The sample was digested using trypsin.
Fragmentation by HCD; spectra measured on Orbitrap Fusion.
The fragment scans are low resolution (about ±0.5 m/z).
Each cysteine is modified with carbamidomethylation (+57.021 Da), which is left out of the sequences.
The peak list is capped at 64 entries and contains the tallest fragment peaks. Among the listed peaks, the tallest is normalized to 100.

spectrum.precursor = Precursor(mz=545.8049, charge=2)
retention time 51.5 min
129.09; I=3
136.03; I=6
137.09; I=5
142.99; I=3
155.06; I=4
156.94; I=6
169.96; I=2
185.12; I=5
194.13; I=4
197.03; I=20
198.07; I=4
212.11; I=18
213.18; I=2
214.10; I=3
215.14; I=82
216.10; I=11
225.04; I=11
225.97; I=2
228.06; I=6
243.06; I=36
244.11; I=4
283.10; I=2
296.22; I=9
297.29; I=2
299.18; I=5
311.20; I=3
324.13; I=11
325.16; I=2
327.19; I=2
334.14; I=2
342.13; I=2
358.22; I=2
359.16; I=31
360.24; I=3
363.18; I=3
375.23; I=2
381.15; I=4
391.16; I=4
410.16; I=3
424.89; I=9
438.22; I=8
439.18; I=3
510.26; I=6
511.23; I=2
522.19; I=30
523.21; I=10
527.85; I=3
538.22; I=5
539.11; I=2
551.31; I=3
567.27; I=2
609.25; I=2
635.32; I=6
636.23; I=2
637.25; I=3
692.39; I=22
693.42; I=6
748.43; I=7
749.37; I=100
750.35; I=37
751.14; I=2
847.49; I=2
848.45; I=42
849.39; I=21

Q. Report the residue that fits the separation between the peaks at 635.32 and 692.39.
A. Peak-to-peak difference 57.07; matches glycine (G), residue mass 57.02.

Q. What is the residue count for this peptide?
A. Length: 10 residues.

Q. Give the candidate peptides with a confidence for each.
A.
#1 ELVGGIYFGK[+8.0142]	99%

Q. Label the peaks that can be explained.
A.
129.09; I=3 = none
136.03; I=6 = imm. Y
137.09; I=5 = none
142.99; I=3 = none
155.06; I=4 = y(1)
156.94; I=6 = none
169.96; I=2 = none
185.12; I=5 = none
194.13; I=4 = y(2)-18
197.03; I=20 = none
198.07; I=4 = none
212.11; I=18 = y(2)
213.18; I=2 = none
214.10; I=3 = none
215.14; I=82 = a(2)
216.10; I=11 = none
225.04; I=11 = b(2)-18
225.97; I=2 = none
228.06; I=6 = none
243.06; I=36 = b(2)
244.11; I=4 = none
283.10; I=2 = none
296.22; I=9 = none
297.29; I=2 = none
299.18; I=5 = none
311.20; I=3 = none
324.13; I=11 = b(3)-18
325.16; I=2 = none
327.19; I=2 = none
334.14; I=2 = none
342.13; I=2 = none
358.22; I=2 = none
359.16; I=31 = y(3)
360.24; I=3 = y(3) iso1
363.18; I=3 = none
375.23; I=2 = y(7)^2+
381.15; I=4 = b(4)-18
391.16; I=4 = none
410.16; I=3 = none
424.89; I=9 = y(8)^2+
438.22; I=8 = b(5)-18
439.18; I=3 = b(5)-18 iso1
510.26; I=6 = none
511.23; I=2 = none
522.19; I=30 = y(4)
523.21; I=10 = y(4) iso1
527.85; I=3 = none
538.22; I=5 = none
539.11; I=2 = none
551.31; I=3 = b(6)-18
567.27; I=2 = none
609.25; I=2 = none
635.32; I=6 = y(5)
636.23; I=2 = y(5) iso1
637.25; I=3 = none
692.39; I=22 = y(6)
693.42; I=6 = y(6) iso1
748.43; I=7 = none
749.37; I=100 = y(7)
750.35; I=37 = y(7) iso1
751.14; I=2 = none
847.49; I=2 = none
848.45; I=42 = y(8)
849.39; I=21 = y(8) iso1

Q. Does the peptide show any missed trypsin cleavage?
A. Missed sites: 0.

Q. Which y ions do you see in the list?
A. y1, y2, y3, y4, y5, y6, y7 and y8.

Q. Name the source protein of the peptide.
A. 3-isopropylmalate dehydrogenase (LEU2, P04173), residues 137 to 146.